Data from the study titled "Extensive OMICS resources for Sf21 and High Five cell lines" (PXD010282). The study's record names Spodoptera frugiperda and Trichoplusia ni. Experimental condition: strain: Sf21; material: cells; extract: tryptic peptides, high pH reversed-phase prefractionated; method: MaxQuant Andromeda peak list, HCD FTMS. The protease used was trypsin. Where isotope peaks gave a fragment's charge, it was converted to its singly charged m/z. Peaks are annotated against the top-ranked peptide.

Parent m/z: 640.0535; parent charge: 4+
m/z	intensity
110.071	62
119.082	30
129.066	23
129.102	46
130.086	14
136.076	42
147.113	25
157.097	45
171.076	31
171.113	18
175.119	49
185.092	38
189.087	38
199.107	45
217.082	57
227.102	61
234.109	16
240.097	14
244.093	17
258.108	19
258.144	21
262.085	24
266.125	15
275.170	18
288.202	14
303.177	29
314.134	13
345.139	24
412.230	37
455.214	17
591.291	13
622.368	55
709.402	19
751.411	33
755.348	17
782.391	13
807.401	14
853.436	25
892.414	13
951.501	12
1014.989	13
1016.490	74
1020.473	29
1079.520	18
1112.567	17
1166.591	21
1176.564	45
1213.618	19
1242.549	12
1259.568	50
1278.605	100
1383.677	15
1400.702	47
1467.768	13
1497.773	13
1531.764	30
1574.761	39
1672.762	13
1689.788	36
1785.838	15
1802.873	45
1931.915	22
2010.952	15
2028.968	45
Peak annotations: 110.071 -> immonium H, 217.082 -> b2, 622.368 -> y5, 1400.702 -> y12, 129.102 -> y1-H2O, 2028.968 -> y18, 1802.873 -> y16, 1574.761 -> y14, 189.087 -> a2, 412.230 -> y3, 1689.788 -> y15, 303.177 -> y5-NH3++, 147.113 -> y1, 345.139 -> b3, 1931.915 -> y17, 258.144 -> y2-NH3, 1166.591 -> y10, 709.402 -> y6, 275.170 -> y2, 455.214 -> internal PELD, 1383.677 -> y12-NH3, 1785.838 -> y16-NH3, 2010.952 -> y18-H2O, 130.086 -> y1-NH3, 1672.762 -> y15-NH3, 1014.989 -> y18++, 314.134 -> internal SPE, 951.501 -> y8
Top hit: TDQPSPELDSSPHSQNQSPIHQK
ID confidence: 0.99
Modifications: none
Formula: C106H165N33O41
Precursor error: +0.3 ppm
Backbone bonds with an ion: 15 of 22
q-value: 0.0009
Measured neutral mass: 2556.185 Da
Residues the ladder does not order: T1-D2, P4-S5, P12-H13, S14-Q15, N16-Q17, P19-I20